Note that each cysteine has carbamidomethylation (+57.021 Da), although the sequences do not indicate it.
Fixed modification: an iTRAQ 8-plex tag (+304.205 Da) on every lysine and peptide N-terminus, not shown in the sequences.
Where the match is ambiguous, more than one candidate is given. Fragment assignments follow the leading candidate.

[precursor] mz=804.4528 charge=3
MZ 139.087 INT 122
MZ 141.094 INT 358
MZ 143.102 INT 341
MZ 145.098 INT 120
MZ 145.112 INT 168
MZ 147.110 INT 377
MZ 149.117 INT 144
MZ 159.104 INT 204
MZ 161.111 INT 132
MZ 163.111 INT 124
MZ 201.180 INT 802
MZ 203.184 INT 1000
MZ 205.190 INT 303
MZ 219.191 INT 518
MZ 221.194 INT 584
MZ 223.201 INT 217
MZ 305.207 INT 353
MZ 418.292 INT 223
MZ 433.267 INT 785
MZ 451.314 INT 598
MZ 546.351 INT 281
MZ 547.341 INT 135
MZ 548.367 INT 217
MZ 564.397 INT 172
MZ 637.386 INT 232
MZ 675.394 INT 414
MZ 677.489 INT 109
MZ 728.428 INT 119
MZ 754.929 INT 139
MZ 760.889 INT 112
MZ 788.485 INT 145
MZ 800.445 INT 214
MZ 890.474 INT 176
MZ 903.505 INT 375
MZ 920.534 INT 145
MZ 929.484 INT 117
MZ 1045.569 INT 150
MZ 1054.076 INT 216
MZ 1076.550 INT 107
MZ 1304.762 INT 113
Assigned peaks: y1 451.31, y3 637.39, y4 800.45, y5 929.48, y6 1076.55, y7++ 754.93, b1 433.27, b2 546.35, b3 675.39, b4 788.49, b5 903.51
Likeliest peptide: QLEIDKFEYGEK 0.99
Mods: only the fixed ones
Bonds covered: 10 of 11
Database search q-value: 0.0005
Residues whose order the peaks leave open: G10-E11

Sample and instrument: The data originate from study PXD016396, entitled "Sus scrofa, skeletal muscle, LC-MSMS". The sample was obtained from Sus scrofa domesticus. The sample: run type: fraction series; strain: Duroc x Landrace x Large White crossbred; material: longissimus dorsi skeletal muscle; multiplexed diets: control (1.31% lysine), lysine deficiency (0.83% lysine), lysine rescue, pooled reference; fraction: 10. The peptides result from digestion with trypsin. The mass spectrometer used was Orbitrap Fusion, with HCD as the fragmentation method.